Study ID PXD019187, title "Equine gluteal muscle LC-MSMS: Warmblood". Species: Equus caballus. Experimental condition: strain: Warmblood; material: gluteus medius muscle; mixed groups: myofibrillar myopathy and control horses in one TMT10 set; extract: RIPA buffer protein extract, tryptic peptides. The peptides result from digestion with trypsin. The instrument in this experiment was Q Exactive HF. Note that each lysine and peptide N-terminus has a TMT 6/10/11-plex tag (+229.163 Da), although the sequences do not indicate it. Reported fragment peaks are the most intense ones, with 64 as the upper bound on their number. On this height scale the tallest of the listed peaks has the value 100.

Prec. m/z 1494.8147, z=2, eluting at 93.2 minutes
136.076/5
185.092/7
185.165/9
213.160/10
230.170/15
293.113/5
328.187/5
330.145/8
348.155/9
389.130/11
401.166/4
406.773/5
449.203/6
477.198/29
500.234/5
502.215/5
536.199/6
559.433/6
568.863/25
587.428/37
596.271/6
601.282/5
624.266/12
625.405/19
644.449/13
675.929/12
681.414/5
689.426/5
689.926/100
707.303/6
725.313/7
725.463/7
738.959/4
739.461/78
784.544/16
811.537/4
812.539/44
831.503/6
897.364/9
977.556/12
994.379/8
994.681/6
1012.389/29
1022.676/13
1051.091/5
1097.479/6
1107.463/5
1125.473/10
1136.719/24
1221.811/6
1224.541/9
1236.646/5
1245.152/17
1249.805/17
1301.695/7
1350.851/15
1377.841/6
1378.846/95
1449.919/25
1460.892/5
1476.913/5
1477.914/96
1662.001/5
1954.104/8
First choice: KGPAPLNLEVPSYEFTGDDLVIVG
Assignment confidence: 0.99
Chemical formula: C132[13C]8H220N28[15N]2O41 | Error: -3.8 ppm | Intensity explained: 61% | Cleavages seen: 13 of 23 | Observed mass: 2987.615 Da
Interpreted peaks:
m/z 136.076: Imm-Y
m/z 185.092: internal PS
m/z 185.165: internal LV-CO
m/z 213.160: internal LV
m/z 230.170: cleaved tag
m/z 293.113: internal YE
m/z 328.187: internal DLV
m/z 330.145: internal PSY-H2O
m/z 348.155: internal PSY
m/z 389.130: internal TGDD
m/z 401.166: internal GDDL
m/z 477.198: internal PSYE
m/z 559.433: a1
m/z 587.428: b1
m/z 624.266: internal PSYEF
m/z 644.449: b2
m/z 725.313: internal PSYEFT
m/z 784.544: a4
m/z 812.539: b4
m/z 831.503: b12 2+
m/z 977.556: b14 2+
m/z 994.681: a6
m/z 1022.676: b6
m/z 1051.091: b15 2+
m/z 1136.719: b7
m/z 1221.811: a8
m/z 1236.646: b19-NH3 2+
m/z 1245.152: b19 2+
m/z 1249.805: b8
m/z 1301.695: b20 2+
m/z 1350.851: a9
m/z 1378.846: b9
m/z 1449.919: a10
m/z 1460.892: b10-NH3
m/z 1477.914: b10
m/z 1662.001: b12
m/z 1954.104: b14